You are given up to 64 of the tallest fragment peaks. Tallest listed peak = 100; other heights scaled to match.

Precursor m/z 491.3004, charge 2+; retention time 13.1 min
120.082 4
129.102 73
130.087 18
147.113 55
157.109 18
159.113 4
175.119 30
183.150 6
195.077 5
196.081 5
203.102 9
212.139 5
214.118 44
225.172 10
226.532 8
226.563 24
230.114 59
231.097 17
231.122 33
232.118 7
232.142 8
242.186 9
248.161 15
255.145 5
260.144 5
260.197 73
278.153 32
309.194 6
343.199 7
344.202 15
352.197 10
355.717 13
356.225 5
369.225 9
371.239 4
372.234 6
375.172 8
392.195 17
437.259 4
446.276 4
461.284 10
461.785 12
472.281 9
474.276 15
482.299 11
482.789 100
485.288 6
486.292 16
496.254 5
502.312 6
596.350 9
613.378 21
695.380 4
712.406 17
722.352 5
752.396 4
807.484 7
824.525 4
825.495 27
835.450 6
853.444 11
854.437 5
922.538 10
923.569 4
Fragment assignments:
| m/z | ion |
|---|---|
| 175.12 | y_1 |
| 369.23 | y_3 |
| 712.41 | y_7 |
| 825.50 | y_8 |
| 485.29 | b_5 |
| 613.38 | b_6 |
| 355.72 | b_7++ |
| 807.48 | b_8 |
| 157.11 | y_1-H2O |
| 255.15 | y_2-NH3 |
| 352.20 | y_3-NH3 |
| 695.38 | y_7-NH3 |
| 596.35 | b_6-NH3 |
| 482.30 | precursor-H2O++ |
| 482.79 | precursor-NH3++ |
Match: RISGAKPPR
Confidence: 0.99
Lower-ranked matches: n/a
Modified residues: none | Chemical formula: C42H76N16O11 | Calculated mass: 980.5879 Da | From protein: Methyl-accepting chemotaxis protein (Ferpe_0419, H9UAL6) | Location: 108-116 | Neutral mass: 980.586 Da | Residues whose order the peaks leave open: S3-A5

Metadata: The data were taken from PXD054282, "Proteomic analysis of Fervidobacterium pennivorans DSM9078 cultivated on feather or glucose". The biological material was derived from Fervidobacterium pennivorans DSM 9078. Conditions of this sample: strain: DSM 9078; genome: CP003260. Protein digestion was performed with trypsin. For these measurements the instrument was Orbitrap Exploris 480.